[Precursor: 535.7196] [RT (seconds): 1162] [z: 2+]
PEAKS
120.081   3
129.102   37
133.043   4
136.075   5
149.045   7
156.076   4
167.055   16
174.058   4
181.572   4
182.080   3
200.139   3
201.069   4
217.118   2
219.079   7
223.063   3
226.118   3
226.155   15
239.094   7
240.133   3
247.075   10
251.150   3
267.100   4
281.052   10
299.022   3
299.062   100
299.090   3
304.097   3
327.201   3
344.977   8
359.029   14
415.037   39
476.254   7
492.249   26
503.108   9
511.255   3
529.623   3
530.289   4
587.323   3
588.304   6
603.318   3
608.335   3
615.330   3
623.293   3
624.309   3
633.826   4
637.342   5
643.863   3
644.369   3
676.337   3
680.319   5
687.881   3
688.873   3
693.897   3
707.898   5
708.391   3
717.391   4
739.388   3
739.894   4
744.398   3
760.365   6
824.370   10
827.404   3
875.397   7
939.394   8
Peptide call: MDGSGMPKTM[Oxidation] (40%) / MDGSGM[Oxidation]PKTM (40%) / MDGSGMP[Oxidation]KTM (15%)
The site of the modification is ambiguous.
Observed mass: 1069.425 Da
Matched peaks (first sequence): y2 +TM[Oxidation] (267.100) | y4 +PK (492.249) | y5 +M (623.293) | y6 +G (680.319) | y8 +GS (824.370) | y9 +D (939.394) | b2 +MD (247.075) | b3 +G (304.097) | y8-CH4SO (760.365) | y9-CH4SO (875.397) | a2 (219.079)

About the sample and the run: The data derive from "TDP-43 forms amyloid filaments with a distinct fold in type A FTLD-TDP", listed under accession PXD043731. The sample is from Homo sapiens. Protease used: chymotrypsin. Instrument: Orbitrap Eclipse; fragmentation: HCD.